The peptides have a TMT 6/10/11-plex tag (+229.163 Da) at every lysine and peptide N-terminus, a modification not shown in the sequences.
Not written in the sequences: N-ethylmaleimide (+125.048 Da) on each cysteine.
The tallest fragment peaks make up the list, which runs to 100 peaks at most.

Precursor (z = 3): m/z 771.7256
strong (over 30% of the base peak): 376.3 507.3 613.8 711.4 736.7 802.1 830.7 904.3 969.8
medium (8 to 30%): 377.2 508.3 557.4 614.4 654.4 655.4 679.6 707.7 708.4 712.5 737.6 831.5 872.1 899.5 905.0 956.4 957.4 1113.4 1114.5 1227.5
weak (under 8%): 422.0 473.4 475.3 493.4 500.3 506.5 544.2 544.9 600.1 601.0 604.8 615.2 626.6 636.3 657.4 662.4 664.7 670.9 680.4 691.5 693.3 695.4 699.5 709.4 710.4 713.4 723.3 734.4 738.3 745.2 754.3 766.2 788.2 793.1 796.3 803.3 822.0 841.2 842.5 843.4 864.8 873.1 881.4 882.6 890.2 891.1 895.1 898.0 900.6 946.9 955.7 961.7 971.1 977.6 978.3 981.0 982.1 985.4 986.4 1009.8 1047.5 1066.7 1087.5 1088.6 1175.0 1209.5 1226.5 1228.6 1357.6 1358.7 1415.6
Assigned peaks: y1 +K = 376.3, y2 +M = 507.3, y3 +F = 654.4, y4 +G = 711.4, y5 +M = 842.5, y6 +G = 899.5, y7 +G = 956.4, y8 +M = 1087.5, b6 = 985.4, b7 +Q = 1113.4, b7²⁺ = 557.4, b8 +I = 1226.5, b8²⁺ = 613.8, b9 +M = 1357.6, b9²⁺ = 679.6, b10²⁺ +G = 707.7, b11²⁺ +G = 736.7, b12²⁺ +M = 802.1, b13²⁺ +G = 830.7, b14²⁺ +F = 904.3, b15²⁺ +M = 969.8, y3-H2O = 636.3, y6-H2O = 881.4, y1 iso1 = 377.2, y4 iso1 = 712.5, y5 iso1 = 843.4, y6-H2O iso1 = 882.6, y6 iso1 = 900.6
Matches:
1) VADECIQIMGGMGFMK (almost certain, 99%)
Chemical formula: C95[13C]8H167N21[15N]2O28S4; Theoretical neutral mass: 2312.1443 Da; Error: +4.6 ppm; Taxon: Mus musculus; Observed mass: 2312.155 Da

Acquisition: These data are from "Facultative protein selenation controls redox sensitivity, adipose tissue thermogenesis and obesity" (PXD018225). Taxonomy: Mus musculus. Digestion protease: trypsin. Mass spectrometer LTQ Orbitrap Velos, fragmentation CID. Fragment tolerance: 0.5 m/z.